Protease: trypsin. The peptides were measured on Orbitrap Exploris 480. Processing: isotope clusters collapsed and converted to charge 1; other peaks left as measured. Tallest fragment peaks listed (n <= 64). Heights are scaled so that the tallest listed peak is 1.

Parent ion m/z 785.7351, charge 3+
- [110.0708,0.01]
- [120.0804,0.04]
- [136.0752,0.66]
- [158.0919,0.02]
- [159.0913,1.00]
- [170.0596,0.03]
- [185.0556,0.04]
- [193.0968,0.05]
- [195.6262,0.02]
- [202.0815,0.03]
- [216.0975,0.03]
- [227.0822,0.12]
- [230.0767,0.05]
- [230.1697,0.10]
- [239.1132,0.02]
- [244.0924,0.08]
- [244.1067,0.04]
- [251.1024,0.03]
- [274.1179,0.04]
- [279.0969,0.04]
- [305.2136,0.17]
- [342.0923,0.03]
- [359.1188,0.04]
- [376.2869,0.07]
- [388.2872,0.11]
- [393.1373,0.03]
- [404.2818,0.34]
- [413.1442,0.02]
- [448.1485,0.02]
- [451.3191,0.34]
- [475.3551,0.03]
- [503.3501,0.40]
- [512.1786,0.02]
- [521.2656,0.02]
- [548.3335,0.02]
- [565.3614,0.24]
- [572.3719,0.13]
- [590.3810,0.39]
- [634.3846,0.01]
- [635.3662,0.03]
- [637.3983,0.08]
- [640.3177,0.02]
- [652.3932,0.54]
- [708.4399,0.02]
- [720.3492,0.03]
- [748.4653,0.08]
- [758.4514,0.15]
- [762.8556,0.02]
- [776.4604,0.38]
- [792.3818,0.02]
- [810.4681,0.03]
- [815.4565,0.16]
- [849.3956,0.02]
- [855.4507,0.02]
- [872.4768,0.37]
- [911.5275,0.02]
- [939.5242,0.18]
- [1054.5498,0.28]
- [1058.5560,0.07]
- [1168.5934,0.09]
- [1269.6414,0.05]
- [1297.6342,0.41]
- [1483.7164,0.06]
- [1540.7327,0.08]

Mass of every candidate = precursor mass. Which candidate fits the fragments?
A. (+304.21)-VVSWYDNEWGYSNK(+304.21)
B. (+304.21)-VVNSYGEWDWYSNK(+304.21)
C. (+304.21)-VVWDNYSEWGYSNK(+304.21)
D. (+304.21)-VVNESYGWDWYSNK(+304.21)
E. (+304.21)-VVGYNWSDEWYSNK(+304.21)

(+304.21)-VVSWYDNEWGYSNK(+304.21), option A. Matches (b and y ions) = 16 for A, 7 for B, 12 for C, 7 for D and 7 for E.

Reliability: very strong
Peak annotations: 136.08 -> imm. Y, 159.09 -> imm. W, 202.08 -> int SN, 216.10 -> int NE-CO, 230.08 -> int DN, 244.09 -> int NE, 244.11 -> int WG, 251.10 -> int YS, 274.12 -> int SW, 279.10 -> int YD, 305.21 -> intact tag, 359.12 -> int DNE, 376.29 -> a1, 393.14 -> int YDN, 404.28 -> b1, 451.32 -> y1, 475.36 -> a2, 503.35 -> b2, 521.27 -> y6-NH3++, 548.33 -> y2-NH3, 565.36 -> y2, 572.37 -> b3-H2O, 590.38 -> b3, 634.38 -> y3-H2O, 635.37 -> y3-NH3, 652.39 -> y3, 748.47 -> a4, 758.45 -> b4-H2O, 776.46 -> b4, 815.46 -> y4, 855.45 -> y5-NH3, 872.48 -> y5, 911.53 -> a5, 939.52 -> b5, 1054.55 -> b6, 1058.56 -> y6, 1168.59 -> b7, 1269.64 -> a8, 1297.63 -> b8, 1483.72 -> b9, 1540.73 -> b10